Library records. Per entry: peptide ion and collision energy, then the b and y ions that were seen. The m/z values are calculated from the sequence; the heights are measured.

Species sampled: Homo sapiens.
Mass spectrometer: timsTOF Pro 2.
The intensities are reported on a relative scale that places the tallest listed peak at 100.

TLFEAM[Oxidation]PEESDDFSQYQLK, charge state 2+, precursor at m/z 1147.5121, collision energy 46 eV
1. 260.197:100.0 = y2
2. 491.250:60.0 = b4
3. 562.287:58.6 = b5
4. 709.323:83.3 = b6
5. 766.409:45.3 = y6
6. 913.478:46.7 = y7
7. 1028.505:55.3 = y8
8. 1064.460:24.0 = b9
9. 1230.564:72.0 = y10
10. 1528.615:45.3 = b13

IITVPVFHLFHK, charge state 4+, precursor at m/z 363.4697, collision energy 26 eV
1. 227.175:33.6 = b2
2. 414.729:100.0 = y6^2
3. 431.240:61.4 = y3
4. 512.790:78.9 = y8^2
5. 544.324:49.8 = y4
6. 681.383:58.3 = y5
7. 927.520:26.0 = y7

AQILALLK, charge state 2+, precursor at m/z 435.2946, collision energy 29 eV
1. 260.197:22.8 = y2
2. 373.281:39.2 = y3
3. 426.271:36.6 = b4
4. 444.318:27.3 = y4
5. 497.308:28.5 = b5
6. 557.402:52.3 = y5
7. 670.486:100.0 = y6
8. 798.545:27.3 = y7